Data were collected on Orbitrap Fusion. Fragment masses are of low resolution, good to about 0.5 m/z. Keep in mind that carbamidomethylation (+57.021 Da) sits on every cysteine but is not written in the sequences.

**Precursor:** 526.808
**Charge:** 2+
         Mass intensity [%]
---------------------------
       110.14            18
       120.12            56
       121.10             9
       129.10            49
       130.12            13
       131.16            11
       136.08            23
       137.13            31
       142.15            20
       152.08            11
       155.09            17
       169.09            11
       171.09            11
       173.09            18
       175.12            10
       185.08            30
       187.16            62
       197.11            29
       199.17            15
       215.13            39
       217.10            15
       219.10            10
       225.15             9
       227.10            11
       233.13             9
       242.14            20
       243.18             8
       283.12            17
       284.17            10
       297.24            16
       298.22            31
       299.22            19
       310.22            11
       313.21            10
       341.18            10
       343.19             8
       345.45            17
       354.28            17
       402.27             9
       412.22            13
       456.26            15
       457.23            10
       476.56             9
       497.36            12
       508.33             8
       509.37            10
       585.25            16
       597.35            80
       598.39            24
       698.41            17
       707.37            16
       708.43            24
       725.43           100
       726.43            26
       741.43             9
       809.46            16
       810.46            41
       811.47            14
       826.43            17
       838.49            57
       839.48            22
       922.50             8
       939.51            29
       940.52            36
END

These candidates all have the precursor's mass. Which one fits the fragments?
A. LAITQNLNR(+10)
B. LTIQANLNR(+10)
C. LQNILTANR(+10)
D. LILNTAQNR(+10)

LTIQANLNR(+10), option B. The b and y ions that match come to 5 for A, 9 for B, 5 for C and 5 for D.

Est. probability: 0.99
Explained peaks:
mz,ion
185.08,y1
187.16,a2
197.11,b2-H2O
215.13,b2
299.22,y2
310.22,b3-H2O
412.22,y3
456.26,b4
509.37,b5-H2O or y4-NH3
597.35,y5
598.39,y5 isotope
725.43,y6
726.43,y6 isotope
838.49,y7
839.48,y7 isotope
922.50,y8-NH3
939.51,y8